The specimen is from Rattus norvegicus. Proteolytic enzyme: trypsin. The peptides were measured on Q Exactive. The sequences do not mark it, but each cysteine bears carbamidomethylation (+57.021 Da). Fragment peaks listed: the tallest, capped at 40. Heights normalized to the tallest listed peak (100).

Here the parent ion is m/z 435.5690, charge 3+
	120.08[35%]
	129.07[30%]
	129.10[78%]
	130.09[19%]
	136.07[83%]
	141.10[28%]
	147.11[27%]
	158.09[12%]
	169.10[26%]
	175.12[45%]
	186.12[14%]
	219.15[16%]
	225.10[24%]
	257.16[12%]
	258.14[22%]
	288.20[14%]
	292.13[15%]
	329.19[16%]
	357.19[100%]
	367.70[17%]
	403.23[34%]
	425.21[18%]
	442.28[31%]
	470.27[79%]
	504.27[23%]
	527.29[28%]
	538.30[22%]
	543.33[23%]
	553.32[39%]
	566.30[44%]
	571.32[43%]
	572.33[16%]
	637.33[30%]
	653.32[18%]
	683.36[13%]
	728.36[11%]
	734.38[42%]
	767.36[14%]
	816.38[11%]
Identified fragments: 357.19 = b3; 136.07 = imm Y; 470.27 = b4; 129.10 = y1-H2O; 566.30 = y5; 571.32 = b5; 734.38 = y7; 553.32 = b5-H2O; 403.23 = y4; 442.28 = a4; 637.33 = y6; 129.07 = internal GA; 141.10 = internal PA-CO; 147.11 = y1; 169.10 = internal PA; 258.14 = y2-NH3; 130.09 = y1-NH3; 367.70 = y7++; 329.19 = a3; 292.13 = internal AYG; 257.16 = y2-H2O
Assignment: RAEITPAYGAQK - 0.99
Calculated mass: 1303.6884 Da | Error: -2.5 ppm | Cleavages seen: 7 of 11 | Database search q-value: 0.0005 | From protein: Growth hormone-inducible transmembrane protein (Ghitm, Q5XIA8) | Residues: 302-313 | Measured neutral mass: 1303.685 Da | Order taken from the database: R1-E3, G9-Q11